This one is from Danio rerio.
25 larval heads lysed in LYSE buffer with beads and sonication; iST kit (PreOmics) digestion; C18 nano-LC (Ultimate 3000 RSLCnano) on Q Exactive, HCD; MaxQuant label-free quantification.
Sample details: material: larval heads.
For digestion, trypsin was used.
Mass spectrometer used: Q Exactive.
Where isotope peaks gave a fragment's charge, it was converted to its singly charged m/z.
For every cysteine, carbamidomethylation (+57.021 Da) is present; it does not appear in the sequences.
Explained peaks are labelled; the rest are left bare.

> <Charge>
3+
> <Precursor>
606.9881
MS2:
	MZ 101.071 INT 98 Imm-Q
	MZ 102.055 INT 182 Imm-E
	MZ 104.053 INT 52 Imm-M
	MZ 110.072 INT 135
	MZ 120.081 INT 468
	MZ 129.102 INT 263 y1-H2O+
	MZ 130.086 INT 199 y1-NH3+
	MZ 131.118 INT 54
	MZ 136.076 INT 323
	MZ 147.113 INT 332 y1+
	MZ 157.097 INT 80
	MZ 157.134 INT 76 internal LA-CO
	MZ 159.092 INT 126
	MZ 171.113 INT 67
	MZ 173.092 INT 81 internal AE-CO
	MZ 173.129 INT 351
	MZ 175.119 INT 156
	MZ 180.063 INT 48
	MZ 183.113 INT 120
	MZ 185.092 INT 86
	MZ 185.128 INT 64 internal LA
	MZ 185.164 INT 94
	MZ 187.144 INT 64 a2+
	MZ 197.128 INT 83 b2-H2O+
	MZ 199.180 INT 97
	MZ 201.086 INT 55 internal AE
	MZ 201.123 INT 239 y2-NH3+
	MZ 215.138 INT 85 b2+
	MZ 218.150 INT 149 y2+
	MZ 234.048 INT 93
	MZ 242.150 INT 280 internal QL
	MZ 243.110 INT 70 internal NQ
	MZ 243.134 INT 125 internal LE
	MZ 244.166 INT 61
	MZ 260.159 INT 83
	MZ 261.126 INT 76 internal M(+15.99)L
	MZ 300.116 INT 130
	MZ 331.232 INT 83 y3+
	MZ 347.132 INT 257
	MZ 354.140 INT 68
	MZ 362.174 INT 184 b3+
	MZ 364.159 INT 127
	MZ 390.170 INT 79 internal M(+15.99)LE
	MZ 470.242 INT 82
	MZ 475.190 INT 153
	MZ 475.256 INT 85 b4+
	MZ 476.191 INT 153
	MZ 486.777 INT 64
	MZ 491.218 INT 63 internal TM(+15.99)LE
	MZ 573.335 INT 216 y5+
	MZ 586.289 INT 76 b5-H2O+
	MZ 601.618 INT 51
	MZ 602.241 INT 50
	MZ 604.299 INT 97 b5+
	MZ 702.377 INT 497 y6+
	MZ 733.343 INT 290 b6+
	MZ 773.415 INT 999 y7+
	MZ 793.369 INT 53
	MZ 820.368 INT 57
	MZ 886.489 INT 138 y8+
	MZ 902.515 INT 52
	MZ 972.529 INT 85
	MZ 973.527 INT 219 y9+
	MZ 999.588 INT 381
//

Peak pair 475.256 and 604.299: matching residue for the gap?
Gap 129.043: glutamate (E), residue mass 129.043.

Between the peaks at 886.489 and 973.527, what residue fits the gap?
gap=87.038; residue=serine (S); residue mass=87.032

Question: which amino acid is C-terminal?
Residue: lysine (K).

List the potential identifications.
LTM(+15.99)LEELSLAENQLAK
Probability correct: 0.99

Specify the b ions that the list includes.
b2, b3, b4, b5 and b6.

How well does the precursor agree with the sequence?
Calculation gives m/z 606.9888, hence an error of -1.1 ppm.

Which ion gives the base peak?
You are looking at y7+ at m/z 773.415, which corresponds to the last 7 residues (AENQLAK), charge 1+.